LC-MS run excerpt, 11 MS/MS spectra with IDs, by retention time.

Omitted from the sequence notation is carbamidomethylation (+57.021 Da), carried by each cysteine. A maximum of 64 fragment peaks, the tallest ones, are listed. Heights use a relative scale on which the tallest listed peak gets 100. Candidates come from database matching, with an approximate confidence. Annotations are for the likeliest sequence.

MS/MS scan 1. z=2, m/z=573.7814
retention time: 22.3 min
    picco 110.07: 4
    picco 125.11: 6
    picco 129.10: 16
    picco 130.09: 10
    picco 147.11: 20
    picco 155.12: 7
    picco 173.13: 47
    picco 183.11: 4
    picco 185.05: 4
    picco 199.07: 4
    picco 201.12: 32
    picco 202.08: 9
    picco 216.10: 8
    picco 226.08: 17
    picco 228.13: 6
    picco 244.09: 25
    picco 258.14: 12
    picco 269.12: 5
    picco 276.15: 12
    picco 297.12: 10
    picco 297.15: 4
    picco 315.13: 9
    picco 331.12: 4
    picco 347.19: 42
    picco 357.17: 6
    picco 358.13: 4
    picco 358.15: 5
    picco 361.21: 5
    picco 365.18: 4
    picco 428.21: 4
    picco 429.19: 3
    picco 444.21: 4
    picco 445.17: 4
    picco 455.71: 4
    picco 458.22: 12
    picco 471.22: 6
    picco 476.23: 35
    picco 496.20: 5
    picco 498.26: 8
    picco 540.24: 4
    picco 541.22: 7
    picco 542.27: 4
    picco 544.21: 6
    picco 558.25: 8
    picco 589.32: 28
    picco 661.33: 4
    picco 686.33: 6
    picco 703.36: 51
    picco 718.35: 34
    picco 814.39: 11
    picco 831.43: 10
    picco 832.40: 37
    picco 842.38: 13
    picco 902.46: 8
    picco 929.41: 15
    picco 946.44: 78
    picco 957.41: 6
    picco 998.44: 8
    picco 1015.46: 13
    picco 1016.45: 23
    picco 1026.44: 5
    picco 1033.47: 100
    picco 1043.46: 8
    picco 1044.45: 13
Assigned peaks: y(1)+ (147.11), y(2)+ (276.15), y(3)+ (347.19), y(4)+ (476.23), y(5)+ (589.32), y(6)+ (703.36), y(7)+ (832.40), y(8)+ (946.44), y(9)+ (1033.47), b(2)+ (201.12), b(4)+ (444.21), b(5)+ (558.25), y(1)-H2O+ (129.10), y(1)-NH3+ (130.09), y(2)-H2O+ (258.14), y(4)-H2O+ (458.22), y(6)-NH3+ (686.33), y(7)-H2O+ (814.39), y(8)-NH3+ (929.41), y(9)-H2O+ (1015.46), y(9)-NH3+ (1016.45), b(2)-H2O+ (183.11), b(3)-H2O+ (297.15), b(5)-H2O+ (540.24), b(5)-NH3+ (541.22), a(2)+ (173.13), internal-SN (202.08), internal-NE-CO (216.10), internal-NE-H2O (226.08), internal-NL (228.13), internal-NE (244.09), internal-SNE (331.12), internal-ENL (357.17), internal-NEN (358.13), internal-NLEA (428.21), internal-SNEN (445.17), internal-NENL (471.22)
Likeliest peptide: LSNENLEAEK
Assignment confidence: very high, 99%
PTMs: none; Formula: C47H79N13O20; Intensity explained: 78%; Backbone bonds with an ion: 9 of 9; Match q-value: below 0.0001; Measured neutral mass: 1145.548 Da; Order not shown by the fragments: none

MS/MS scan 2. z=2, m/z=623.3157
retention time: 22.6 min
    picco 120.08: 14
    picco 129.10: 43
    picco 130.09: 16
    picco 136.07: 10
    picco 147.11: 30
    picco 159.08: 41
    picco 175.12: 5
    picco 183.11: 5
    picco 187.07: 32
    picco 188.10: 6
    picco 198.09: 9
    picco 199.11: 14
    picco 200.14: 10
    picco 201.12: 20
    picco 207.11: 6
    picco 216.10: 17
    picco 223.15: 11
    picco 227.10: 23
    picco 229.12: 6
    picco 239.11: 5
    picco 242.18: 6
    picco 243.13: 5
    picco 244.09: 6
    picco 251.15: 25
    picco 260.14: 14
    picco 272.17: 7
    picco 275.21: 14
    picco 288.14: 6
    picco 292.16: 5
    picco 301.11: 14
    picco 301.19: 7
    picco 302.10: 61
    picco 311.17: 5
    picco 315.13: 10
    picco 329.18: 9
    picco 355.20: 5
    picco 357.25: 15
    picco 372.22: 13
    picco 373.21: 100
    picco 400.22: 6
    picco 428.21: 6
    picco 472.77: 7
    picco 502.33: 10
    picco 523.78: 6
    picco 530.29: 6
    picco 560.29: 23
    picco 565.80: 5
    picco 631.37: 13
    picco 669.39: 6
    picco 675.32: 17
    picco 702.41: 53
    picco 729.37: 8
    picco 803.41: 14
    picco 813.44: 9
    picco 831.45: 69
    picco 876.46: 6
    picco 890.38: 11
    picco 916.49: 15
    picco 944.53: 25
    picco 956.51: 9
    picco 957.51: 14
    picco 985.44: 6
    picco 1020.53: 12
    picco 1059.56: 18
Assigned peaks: y(1)+ (147.11), y(6)+ (702.41), y(7)+ (831.45), y(8)+ (944.53), y(8)++ (472.77), y(9)+ (1059.56), y(9)++ (530.29), y(10)++ (565.80), b(2)+ (187.07), b(3)+ (302.10), y(1)-H2O+ (129.10), y(1)-NH3+ (130.09), y(2)-H2O+ (200.14), y(2)-NH3+ (201.12), y(7)-H2O+ (813.44), a(2)+ (159.08), internal-EINA (428.21)
Likeliest peptide: DADIEKEINAK
Assignment confidence: very high, 99%
PTMs: none; Formula: C52H88N14O21; Intensity explained: 44%; Backbone bonds with an ion: 6 of 10; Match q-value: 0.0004; Measured neutral mass: 1244.617 Da; Order not shown by the fragments: K6-A10

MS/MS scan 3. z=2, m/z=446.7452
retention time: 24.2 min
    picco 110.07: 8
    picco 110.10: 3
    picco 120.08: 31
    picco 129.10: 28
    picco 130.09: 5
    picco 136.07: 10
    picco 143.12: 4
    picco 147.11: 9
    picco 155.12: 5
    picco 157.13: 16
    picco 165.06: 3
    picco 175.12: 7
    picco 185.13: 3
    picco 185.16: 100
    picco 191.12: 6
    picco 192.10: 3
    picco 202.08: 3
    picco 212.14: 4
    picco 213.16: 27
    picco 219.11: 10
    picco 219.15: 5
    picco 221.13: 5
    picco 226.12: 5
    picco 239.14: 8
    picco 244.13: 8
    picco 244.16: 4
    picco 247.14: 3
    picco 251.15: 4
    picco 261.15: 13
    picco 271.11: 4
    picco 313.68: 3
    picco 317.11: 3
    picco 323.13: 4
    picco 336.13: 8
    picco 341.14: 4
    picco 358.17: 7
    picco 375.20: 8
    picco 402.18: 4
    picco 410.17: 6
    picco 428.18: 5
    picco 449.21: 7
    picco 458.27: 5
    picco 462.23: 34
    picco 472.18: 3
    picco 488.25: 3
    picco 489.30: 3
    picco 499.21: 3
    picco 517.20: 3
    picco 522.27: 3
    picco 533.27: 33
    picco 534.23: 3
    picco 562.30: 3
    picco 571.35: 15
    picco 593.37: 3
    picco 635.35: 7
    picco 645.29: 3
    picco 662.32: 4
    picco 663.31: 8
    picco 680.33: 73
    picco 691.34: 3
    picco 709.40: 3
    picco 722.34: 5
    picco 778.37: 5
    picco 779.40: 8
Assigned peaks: y(1)+ (147.11), y(2)+ (261.15), y(3)+ (375.20), y(4)+ (462.23), y(5)+ (533.27), y(6)+ (680.33), y(7)+ (779.40), b(2)+ (213.16), y(1)-H2O+ (129.10), y(1)-NH3+ (130.09), y(2)-NH3+ (244.13), y(3)-NH3+ (358.17), y(6)-H2O+ (662.32), y(6)-NH3+ (663.31), a(2)+ (185.16), internal-FA-CO (191.12), internal-SN (202.08), internal-FA (219.11), internal-VF-CO (219.15), internal-VF (247.14), immonium F (120.08)
Likeliest peptide: LVFASNNK
Assignment confidence: very high, 99%
PTMs: none; Formula: C40H65N11O12; Intensity explained: 66%; Backbone bonds with an ion: 7 of 7; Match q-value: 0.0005; Measured neutral mass: 891.476 Da; Order not shown by the fragments: none

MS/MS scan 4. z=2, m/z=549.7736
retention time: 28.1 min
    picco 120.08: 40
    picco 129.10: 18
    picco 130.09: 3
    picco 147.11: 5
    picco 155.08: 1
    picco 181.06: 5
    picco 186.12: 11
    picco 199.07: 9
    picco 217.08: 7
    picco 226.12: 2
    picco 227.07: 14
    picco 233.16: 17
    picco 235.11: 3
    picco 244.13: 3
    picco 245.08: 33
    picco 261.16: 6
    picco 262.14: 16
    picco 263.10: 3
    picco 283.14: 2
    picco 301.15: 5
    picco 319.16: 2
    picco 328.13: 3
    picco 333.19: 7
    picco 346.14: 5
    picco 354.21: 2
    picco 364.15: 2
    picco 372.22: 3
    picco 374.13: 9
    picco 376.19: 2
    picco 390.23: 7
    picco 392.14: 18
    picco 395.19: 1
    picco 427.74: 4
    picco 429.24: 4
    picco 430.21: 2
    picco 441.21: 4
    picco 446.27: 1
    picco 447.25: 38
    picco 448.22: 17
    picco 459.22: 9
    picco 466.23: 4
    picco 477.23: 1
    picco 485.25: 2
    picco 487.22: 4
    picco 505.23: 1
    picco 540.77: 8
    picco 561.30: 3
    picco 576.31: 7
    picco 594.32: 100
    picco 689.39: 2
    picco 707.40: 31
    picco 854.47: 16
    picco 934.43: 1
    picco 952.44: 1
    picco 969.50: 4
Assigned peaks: y(1)+ (147.11), y(2)+ (262.14), y(3)+ (390.23), y(4)+ (447.25), y(5)+ (594.32), y(6)+ (707.40), y(6)++ (354.21), y(7)+ (854.47), y(7)++ (427.74), y(8)+ (969.50), y(8)++ (485.25), b(2)+ (245.08), b(3)+ (392.14), b(4)+ (505.23), b(8)+ (952.44), y(1)-H2O+ (129.10), y(1)-NH3+ (130.09), y(2)-H2O+ (244.13), y(3)-H2O+ (372.22), y(4)-H2O+ (429.24), y(5)-H2O+ (576.31), y(6)-H2O+ (689.39), b(2)-H2O+ (227.07), b(3)-H2O+ (374.13), b(4)-H2O+ (487.22), b(8)-H2O+ (934.43), a(2)+ (217.08), a(3)+ (364.15), a(4)+ (477.23), prec-H2O++ (540.77), internal-GK (186.12), internal-FI-CO (233.16), internal-DF-CO (235.11), internal-FI (261.16), internal-DF (263.10), internal-GKD (301.15), internal-FGK (333.19), internal-DFI (376.19), internal-IFGK (446.27), internal-FGKD (448.22), immonium F (120.08)
Likeliest peptide: EDFIFGKDK
Assignment confidence: very high, 99%
PTMs: none; Formula: C51H75N11O16; Intensity explained: 90%; Backbone bonds with an ion: 8 of 8; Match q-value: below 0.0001; Measured neutral mass: 1097.533 Da; Order not shown by the fragments: none

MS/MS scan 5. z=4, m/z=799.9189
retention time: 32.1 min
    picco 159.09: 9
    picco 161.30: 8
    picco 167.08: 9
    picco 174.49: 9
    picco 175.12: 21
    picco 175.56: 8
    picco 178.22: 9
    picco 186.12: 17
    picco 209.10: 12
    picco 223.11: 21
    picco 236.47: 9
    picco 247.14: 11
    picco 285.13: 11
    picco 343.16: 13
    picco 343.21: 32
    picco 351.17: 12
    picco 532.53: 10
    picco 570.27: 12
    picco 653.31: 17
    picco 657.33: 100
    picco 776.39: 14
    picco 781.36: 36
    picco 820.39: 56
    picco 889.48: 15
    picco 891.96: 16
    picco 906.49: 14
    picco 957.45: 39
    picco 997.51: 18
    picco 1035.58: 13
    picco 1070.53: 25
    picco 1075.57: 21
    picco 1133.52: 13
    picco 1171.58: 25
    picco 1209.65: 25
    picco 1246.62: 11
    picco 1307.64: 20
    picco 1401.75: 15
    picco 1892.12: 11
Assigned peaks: y(1)+ (175.12), y(6)+ (657.33), y(7)+ (820.39), y(8)+ (957.45), y(9)+ (1070.53), y(10)+ (1171.58), y(16)++ (891.96), y(18)++ (997.51), b(7)+ (776.39), b(8)+ (889.48), b(10)+ (1075.57), internal-GK (186.12), internal-LDN (343.16)
Likeliest peptide: KAFGKDEISVKPNGVLDNLTLHYPNEAAR
Assignment confidence: high, 90%
PTMs: none; Formula: C142H226N40O44; Intensity explained: 52%; Backbone bonds with an ion: 11 of 28; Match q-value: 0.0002; Measured neutral mass: 3195.646 Da; Order not shown by the fragments: K1-E7, S9-V10, P12-N13, G14-L19, P24-A28

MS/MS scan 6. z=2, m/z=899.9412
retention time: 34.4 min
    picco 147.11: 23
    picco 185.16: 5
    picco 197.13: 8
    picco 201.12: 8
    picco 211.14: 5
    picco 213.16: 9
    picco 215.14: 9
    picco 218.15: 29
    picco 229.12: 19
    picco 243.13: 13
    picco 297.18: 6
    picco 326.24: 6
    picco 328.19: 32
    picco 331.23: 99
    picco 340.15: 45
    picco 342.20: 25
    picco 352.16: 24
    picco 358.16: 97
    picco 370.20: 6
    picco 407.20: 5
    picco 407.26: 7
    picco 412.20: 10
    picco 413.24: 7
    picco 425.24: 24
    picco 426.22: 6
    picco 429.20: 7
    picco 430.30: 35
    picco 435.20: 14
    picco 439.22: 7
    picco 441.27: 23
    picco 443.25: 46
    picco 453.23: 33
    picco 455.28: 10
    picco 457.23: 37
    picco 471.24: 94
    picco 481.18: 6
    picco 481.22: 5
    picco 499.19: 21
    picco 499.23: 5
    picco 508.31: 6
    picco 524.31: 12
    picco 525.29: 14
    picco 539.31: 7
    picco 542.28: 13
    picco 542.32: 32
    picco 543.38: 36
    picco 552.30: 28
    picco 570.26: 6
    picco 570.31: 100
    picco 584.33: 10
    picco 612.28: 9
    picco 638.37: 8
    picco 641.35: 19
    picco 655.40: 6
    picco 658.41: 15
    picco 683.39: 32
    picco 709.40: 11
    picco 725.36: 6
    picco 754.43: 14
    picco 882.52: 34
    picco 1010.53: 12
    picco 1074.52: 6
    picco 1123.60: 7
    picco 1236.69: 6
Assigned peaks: y(1)+ (147.11), y(3)+ (407.26), y(4)+ (508.31), y(10)+ (1074.52), b(3)+ (352.16), b(4)+ (499.19), b(5)+ (612.28), b(6)+ (725.36), y(10)-CH4SO+ (1010.53), y(11)-CH4SO+ (1123.60), y(12)-CH4SO+ (1236.69), b(4)-CH4SO+ (435.20), b(4)-H2O+ (481.18)
Likeliest peptide: VDHM[+15.9949]IIGGGM[+15.9949]TFTFIK
Assignment confidence: high, 90%
PTMs: oxidation on M4 and oxidation on M10; Formula: C81H127N19O23S2; Intensity explained: 11%; Backbone bonds with an ion: 7 of 15; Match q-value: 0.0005; Measured neutral mass: 1797.868 Da; Order not shown by the fragments: V1-H3, G7-F12, F14-I15

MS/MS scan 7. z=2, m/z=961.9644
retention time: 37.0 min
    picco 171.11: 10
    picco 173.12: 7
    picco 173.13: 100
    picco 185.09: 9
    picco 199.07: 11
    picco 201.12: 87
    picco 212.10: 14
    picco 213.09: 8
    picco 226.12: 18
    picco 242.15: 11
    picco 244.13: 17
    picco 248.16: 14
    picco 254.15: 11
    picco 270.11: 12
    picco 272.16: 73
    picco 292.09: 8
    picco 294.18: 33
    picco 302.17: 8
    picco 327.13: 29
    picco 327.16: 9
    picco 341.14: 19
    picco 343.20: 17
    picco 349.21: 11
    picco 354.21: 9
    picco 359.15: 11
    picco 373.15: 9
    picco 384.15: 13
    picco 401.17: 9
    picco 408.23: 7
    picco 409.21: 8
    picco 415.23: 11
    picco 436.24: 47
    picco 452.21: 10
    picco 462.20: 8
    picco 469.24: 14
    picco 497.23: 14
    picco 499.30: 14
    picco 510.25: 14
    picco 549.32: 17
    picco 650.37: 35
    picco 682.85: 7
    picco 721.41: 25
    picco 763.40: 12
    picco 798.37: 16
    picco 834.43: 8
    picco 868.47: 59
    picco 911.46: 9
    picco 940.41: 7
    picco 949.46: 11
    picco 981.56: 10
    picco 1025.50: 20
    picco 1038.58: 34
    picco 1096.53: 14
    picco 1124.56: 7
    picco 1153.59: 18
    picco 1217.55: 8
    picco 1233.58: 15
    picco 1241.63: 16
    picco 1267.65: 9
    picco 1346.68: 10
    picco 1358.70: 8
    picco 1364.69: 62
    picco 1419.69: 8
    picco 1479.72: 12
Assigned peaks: y(2)+ (294.18), y(3)+ (409.21), y(4)+ (510.25), y(7)+ (763.40), y(8)+ (834.43), y(9)+ (949.46), y(10)+ (1096.53), y(11)+ (1233.58), y(13)+ (1419.69), b(3)+ (244.13), b(12)+ (1217.55), b(3)-H2O+ (226.12), b(4)-CH4SO+ (327.16), b(4)-H2O+ (373.15), b(10)-CH4SO+ (1025.50)
Likeliest peptide: VGSM[+15.9949]ISVHFDAGPVTDFK
Assignment confidence: high, 90%
PTMs: oxidation on M4; Formula: C86H131N21O27S; Intensity explained: 17%; Backbone bonds with an ion: 11 of 17; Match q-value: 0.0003; Measured neutral mass: 1921.914 Da; Order not shown by the fragments: V1-S3, M4-I5, S6-V7, P13-V14, F17-K18
Probably mixed in: TVAATDPNDGIFATISTTK (2+), giving b(2)+ (201.12), y(2)+ (248.16), b(3)+ (272.16), b(4)+ (343.20), y(3)+ (349.21), y(4)+ (436.24), y(5)+ (549.32), y(6)+ (650.37), y(7)+ (721.41), y(8)+ (868.47), y(9)+ (981.56), y(10)+ (1038.58), y(12)+ (1267.65), y(13)+ (1364.69), y(14)+ (1479.72)

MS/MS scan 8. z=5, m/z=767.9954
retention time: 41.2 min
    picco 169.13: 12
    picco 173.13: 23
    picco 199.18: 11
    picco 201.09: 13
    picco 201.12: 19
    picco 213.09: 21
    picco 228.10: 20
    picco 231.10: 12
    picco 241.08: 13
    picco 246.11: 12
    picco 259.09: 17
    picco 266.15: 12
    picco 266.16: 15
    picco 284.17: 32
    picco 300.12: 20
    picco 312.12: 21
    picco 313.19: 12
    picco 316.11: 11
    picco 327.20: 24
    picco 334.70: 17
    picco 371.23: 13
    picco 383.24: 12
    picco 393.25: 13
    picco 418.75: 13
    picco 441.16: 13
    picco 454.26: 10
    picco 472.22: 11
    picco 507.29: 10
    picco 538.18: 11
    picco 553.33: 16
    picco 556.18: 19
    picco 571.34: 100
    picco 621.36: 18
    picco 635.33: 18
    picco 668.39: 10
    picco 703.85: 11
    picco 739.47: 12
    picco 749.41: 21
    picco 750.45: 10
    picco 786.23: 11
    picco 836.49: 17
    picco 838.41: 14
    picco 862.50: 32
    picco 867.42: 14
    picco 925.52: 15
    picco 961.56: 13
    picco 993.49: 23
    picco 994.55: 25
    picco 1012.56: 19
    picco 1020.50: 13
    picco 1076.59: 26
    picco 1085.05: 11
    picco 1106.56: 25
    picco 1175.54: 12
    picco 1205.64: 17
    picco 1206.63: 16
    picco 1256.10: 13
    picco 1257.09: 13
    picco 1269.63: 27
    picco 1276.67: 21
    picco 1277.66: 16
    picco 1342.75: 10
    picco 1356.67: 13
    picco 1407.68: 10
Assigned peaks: y(2)+ (284.17), y(3)+ (383.24), y(5)+ (635.33), y(8)+ (993.49), y(9)+ (1106.56), y(10)+ (1269.63), y(11)++ (703.85), y(16)++ (1020.50), y(20)++ (1256.10), b(3)+ (371.23), b(5)+ (571.34), b(6)+ (668.39), b(6)++ (334.70), b(9)+ (925.52), b(10)+ (1012.56), y(2)-H2O+ (266.16), b(5)-H2O+ (553.33), b(8)-H2O+ (836.49), b(8)-H2O++ (418.75), b(9)-H2O++ (454.26), b(10)-H2O+ (994.55), b(22)-H2O++ (1206.63), internal-SL-CO (173.13), internal-SL (201.12), internal-PD (213.09), internal-SAS-H2O (228.10), internal-SAS (246.11), internal-SPD (300.12), internal-PDMK (472.22)
Likeliest peptide: KLESLPVSASILSPDMKIEDYIHYLNLMHDVHK
Assignment confidence: high, 90%
PTMs: none; Formula: C173H275N43O51S2; Intensity explained: 53%; Backbone bonds with an ion: 14 of 32; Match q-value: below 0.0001; Measured neutral mass: 3834.941 Da; Order not shown by the fragments: K1-E3, S4-L5, V7-A9, I11-S13, P14-K17, I18-I22, N26-M28, H29-D30, H32-K33

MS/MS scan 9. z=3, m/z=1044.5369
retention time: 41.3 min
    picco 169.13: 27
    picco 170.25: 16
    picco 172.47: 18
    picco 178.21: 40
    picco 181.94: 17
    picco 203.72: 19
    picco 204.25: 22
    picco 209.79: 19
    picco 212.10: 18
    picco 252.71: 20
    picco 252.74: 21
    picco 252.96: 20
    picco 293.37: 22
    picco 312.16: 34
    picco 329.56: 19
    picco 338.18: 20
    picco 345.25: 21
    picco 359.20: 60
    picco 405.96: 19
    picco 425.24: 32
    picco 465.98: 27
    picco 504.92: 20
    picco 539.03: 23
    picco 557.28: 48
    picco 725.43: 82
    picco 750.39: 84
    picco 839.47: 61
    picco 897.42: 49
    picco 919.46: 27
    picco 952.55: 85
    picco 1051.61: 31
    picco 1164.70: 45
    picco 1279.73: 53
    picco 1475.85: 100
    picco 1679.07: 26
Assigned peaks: y(3)+ (359.20), y(7)+ (725.43), y(8)+ (839.47), y(9)+ (952.55), y(10)+ (1051.61), y(11)+ (1164.70), y(12)+ (1279.73), y(14)+ (1475.85), b(6)+ (750.39), b(7)+ (897.42), internal-NP (212.10), internal-PVD (312.16), internal-PVDI (425.24)
Likeliest peptide: IVRHEDM[+15.9949]PFLEDGTPVDIVLNPLGVPSR
Assignment confidence: high, 90%
PTMs: oxidation on M7; Formula: C139H223N37O43S; Intensity explained: 59%; Backbone bonds with an ion: 10 of 27; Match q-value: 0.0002; Measured neutral mass: 3130.589 Da; Order not shown by the fragments: I1-D6, P8-T14, P15-V16, P22-V25, P26-R28

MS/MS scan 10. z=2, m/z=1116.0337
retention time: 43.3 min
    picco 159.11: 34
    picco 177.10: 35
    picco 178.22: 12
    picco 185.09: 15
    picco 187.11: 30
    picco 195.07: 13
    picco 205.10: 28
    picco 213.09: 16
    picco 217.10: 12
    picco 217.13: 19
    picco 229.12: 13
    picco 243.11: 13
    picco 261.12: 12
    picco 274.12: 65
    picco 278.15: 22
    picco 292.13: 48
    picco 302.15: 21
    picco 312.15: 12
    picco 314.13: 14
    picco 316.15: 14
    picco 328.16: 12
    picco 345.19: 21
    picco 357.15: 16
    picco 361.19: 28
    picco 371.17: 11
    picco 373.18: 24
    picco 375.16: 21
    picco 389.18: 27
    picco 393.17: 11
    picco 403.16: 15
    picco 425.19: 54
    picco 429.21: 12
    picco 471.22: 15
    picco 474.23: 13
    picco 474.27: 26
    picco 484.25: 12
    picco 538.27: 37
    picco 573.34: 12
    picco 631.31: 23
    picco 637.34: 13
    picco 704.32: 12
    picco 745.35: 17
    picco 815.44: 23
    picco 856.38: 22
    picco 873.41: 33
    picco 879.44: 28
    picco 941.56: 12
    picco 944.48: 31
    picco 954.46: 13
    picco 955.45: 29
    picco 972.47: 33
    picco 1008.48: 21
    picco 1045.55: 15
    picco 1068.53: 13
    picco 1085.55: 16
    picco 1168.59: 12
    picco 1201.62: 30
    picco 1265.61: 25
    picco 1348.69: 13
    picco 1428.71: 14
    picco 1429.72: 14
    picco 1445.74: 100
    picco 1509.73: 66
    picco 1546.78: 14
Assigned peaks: y(2)+ (278.15), y(3)+ (425.19), y(4)+ (538.27), y(5)+ (637.34), y(7)+ (879.44), y(8)+ (1008.48), y(11)+ (1265.61), y(13)+ (1509.73), b(2)+ (205.10), b(3)+ (292.13), y(2)-NH3+ (261.12), y(3)-CH4SO+ (361.19), y(4)-CH4SO+ (474.27), y(5)-CH4SO+ (573.34), y(7)-CH4SO+ (815.44), y(8)-CH4SO+ (944.48), y(11)-CH4SO+ (1201.62), y(12)-CH4SO+ (1348.69), y(13)-CH4SO+ (1445.74), y(14)-CH4SO+ (1546.78), b(3)-H2O+ (274.12), b(4)-H2O+ (373.18), b(7)-H2O+ (704.32), a(2)+ (177.10), internal-PFG (302.15), internal-SVE (316.15), internal-PFGS (389.18), internal-ENQV (471.22), internal-PFGSIE (631.31)
Likeliest peptide: GFSVETTPFGSIENQVIM[+15.9949]MK
Assignment confidence: very high, 98%
PTMs: oxidation on M18; Formula: C98H155N23O32S2; Intensity explained: 59%; Backbone bonds with an ion: 10 of 19; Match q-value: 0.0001; Measured neutral mass: 2230.053 Da; Order not shown by the fragments: G1-F2, V4-T7, P8-F9, G10-I12, N14-Q15, M19-K20

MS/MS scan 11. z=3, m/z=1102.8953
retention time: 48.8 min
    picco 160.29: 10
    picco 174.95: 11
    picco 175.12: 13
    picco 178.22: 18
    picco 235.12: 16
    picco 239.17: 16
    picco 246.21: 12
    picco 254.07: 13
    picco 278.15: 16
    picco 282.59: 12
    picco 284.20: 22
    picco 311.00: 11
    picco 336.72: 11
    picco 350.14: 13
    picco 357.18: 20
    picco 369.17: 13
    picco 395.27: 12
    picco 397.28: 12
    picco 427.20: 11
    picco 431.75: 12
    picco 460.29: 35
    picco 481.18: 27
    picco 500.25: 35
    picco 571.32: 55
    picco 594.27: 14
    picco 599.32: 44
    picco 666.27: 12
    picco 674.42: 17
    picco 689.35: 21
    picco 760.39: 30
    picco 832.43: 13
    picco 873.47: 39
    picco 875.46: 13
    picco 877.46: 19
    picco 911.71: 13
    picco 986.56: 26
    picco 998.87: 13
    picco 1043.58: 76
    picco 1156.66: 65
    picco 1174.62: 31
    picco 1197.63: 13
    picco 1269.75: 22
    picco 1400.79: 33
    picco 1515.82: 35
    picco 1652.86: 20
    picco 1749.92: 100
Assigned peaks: y(1)+ (175.12), y(4)+ (460.29), y(7)+ (689.35), y(8)+ (760.39), y(9)+ (873.47), y(10)+ (986.56), y(11)+ (1043.58), y(12)+ (1156.66), y(13)+ (1269.75), y(14)+ (1400.79), y(15)+ (1515.82), y(16)+ (1652.86), y(17)+ (1749.92), y(17)++ (875.46), y(23)++ (1174.62), b(3)+ (284.20), b(4)+ (397.28), internal-PH (235.12), internal-PHD (350.14), internal-PHDM (481.18), internal-PPTFG (500.25), internal-PHDMI (594.27), internal-PPTFGV (599.32)
Likeliest peptide: IGILDASECPPTFGVPHDMIIGIIAGGDTAIR
Assignment confidence: very high, 99%
PTMs: only the fixed ones; Formula: C146H236N38O45S2; Intensity explained: 68%; Backbone bonds with an ion: 16 of 31; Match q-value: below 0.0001; Measured neutral mass: 3305.664 Da; Order not shown by the fragments: I1-I3, D5-C9, P10-V15, G26-D28, T29-I31

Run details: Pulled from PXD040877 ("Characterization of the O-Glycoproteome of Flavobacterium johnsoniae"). Species sampled: Flavobacterium johnsoniae UW101. Experimental condition: strain: UW101; material: soluble fraction; extract: SDS-PAGE gel bands, trypsin digest. Proteins were digested with trypsin. MS used: Orbitrap Fusion Lumos.